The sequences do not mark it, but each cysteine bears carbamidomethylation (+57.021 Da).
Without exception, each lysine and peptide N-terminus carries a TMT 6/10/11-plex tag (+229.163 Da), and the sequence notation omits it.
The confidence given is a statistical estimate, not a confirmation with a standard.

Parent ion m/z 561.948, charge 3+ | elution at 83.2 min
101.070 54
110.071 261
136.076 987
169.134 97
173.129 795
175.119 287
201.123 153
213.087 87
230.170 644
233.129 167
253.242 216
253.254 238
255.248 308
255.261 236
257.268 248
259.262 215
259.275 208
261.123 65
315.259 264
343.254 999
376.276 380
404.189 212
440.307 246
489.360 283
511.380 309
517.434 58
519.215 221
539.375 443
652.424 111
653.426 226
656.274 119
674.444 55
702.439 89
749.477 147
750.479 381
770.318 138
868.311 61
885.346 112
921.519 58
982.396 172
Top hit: LPVYPDNHDNDR [very high]
Chemical formula: C70[13C]4H111N20[15N]O24
Monoisotopic mass: 1682.8215 Da
Share of listed intensity explained: 57%
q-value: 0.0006
Protein: OCIA domain-containing protein (MGAL_10B036504, A0A8B6FMU0)
Position in protein: 142-153
Protein's organism: Mytilus galloprovincialis
Neutral mass: 1682.822 Da
Peak annotations:
mz,ion
110.071,immonium H
136.076,immonium Y
175.119,y_1+
213.087,int(PD)
230.170,tag ion
233.129,int(YP-CO)
261.123,int(YP)
315.259,a_1+
343.254,b_1+
404.189,y_3+
440.307,b_2+
511.380,a_3+
519.215,y_4+
539.375,b_3+
656.274,y_5+
674.444,a_4+
702.439,b_4+
770.318,y_6+
868.311,y_7-NH3+
885.346,y_7+
982.396,y_8+

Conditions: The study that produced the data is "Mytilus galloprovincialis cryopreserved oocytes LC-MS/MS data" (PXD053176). The sample comes from Mytilus galloprovincialis. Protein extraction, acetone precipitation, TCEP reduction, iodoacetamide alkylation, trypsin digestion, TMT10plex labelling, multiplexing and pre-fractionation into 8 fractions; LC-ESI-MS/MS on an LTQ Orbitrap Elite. The proteins were cleaved with trypsin. Data acquired on LTQ Orbitrap Elite.